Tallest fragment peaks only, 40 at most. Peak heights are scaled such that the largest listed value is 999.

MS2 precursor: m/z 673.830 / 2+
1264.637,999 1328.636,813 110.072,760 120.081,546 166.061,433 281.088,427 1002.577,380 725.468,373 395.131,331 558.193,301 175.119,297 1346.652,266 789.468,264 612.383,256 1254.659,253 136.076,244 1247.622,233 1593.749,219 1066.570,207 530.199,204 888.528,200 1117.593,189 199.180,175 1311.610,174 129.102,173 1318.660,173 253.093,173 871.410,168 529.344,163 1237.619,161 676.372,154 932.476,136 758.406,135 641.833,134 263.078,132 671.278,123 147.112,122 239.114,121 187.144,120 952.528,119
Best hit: (fo)-HDNYLM(ox)QLLR
Confidence: 90%
Molecular formula: C58H91N17O18S
Bonds covered: 7 of 9
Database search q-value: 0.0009
Source protein: Dipeptidyl-peptidase (SAMN05444388_103407, A0A1M5LBB3)
Position in protein: 387-396
Organism: Flavobacterium johnsoniae
Stretches of unproven order: Q7-L9
Peak annotations: 110.072: imm H, 136.076: imm Y, 166.061: b_1, 175.119: y_1, 253.093: a_2, 263.078: b_2-H2O, 281.088: b_2, 395.131: b_3, 529.344: y_4, 530.199: a_4, 558.193: b_4, 612.383: y_5-CH4SO, 641.833: p-CH4SO++, 671.278: b_5, 725.468: y_6-CH4SO, 789.468: y_6, 888.528: y_7-CH4SO, 952.528: y_7, 1002.577: y_8-CH4SO, 1066.570: y_8, 1117.593: y_9-CH4SO, 1346.652: p

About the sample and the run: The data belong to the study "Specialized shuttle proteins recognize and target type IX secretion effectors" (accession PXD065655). Sampled organism(s): Flavobacterium johnsoniae. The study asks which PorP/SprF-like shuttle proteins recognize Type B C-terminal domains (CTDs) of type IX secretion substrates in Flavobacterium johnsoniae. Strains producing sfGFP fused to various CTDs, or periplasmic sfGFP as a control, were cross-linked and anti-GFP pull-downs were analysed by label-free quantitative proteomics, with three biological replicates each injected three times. Sample details: strain: CJ1827 (streptomycin-resistant derivative of ATCC 17061); material: cell lysate; medium: Casitone Yeast Extract (CYE); extract: anti-GFP co-immunoprecipitation after DSSO cross-linking. Protein cleavage by trypsin. Mass spectrometer used: Q Exactive Plus. Note that fragments of known charge are reported as if singly charged.